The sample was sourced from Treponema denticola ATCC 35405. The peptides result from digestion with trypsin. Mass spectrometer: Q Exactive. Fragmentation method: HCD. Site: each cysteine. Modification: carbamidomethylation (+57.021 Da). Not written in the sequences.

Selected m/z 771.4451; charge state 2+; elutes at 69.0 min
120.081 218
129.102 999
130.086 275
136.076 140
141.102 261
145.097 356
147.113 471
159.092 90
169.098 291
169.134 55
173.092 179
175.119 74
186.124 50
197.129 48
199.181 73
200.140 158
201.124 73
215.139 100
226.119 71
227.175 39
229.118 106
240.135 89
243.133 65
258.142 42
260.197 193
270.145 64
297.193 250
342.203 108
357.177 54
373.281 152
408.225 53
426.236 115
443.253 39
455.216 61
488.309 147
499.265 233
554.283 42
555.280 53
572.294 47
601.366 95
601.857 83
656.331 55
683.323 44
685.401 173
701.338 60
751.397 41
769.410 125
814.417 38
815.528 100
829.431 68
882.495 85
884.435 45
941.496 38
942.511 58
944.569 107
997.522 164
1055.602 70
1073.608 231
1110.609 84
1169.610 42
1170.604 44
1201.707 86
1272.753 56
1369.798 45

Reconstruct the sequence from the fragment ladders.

From precursor m/z 771.4451 and charge 2+, the neutral mass comes to 1540.876 Da.

The y ladder begins at 19.018 (water plus a proton) and is read from the C-terminus:
y1 147.113: +128.095 = K
y2 260.197: +113.084 = L/I
y3 373.281: +113.084 = L/I
y4 488.309: +115.028 = D
y? 815.528: +327.219 = an unresolved gap
y? 944.569: +129.041 = E
y? 1073.608: +129.039 = E
y? 1201.707: +128.099 = K
y? 1272.753: +71.046 = A
y? 1369.798: +97.045 = P
What is left from the last y ion to MH+: 172.08 = possibly A + T

We read the b series from the N-terminus, starting from a proton (1.007):
b2 173.092: +172.085 = possibly A + T
b3 270.145: +97.053 = P
b? 941.496: +671.351 = an unresolved gap
b? 1169.610: +228.114 = possibly D + L/I, or E + V
Step from the final b ion to the whole peptide (MH+ - H2O): 354.26 = an unresolved gap

Between the cleavages of b 941.496 and y 815.528, by the precursor mass: 214.13 = possibly L/I + T
Between the cleavages of b 941.496 and y 488.309, by the precursor mass: 113.09 = L/I

Sequence with mass gaps: [172.085 Da]PAKEE[214.13 Da]LDLLK. L stands for leucine or isoleucine, which have the same mass.

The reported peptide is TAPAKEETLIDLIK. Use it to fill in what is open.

172.085 Da is TA, whose residues add up to 172.085.
214.13 Da is TL, whose residues add up to 214.132.
Its calculated mass is 1540.871 Da, and the precursor gives 1540.876.

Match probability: 99%
Fragment assignments: 129.10 is y1-18; 130.09 is y1-17; 145.10 is a2; 147.11 is y1; 173.09 is b2; 240.14 is internal-APA; 260.20 is y2; 270.15 is b3; 297.19 is internal-PAK; 342.20 is internal-LID; 373.28 is y3; 426.24 is internal-PAKE; 443.25 is internal-TLID; 488.31 is y4; 555.28 is internal-PAKEE; 656.33 is internal-PAKEET; 685.40 is y12(2+); 815.53 is y7; 941.50 is b9; 944.57 is y8; 1055.60 is y9-18; 1073.61 is y9; 1169.61 is b11; 1170.60 is b11 M+1; 1201.71 is y10; 1272.75 is y11; 1369.80 is y12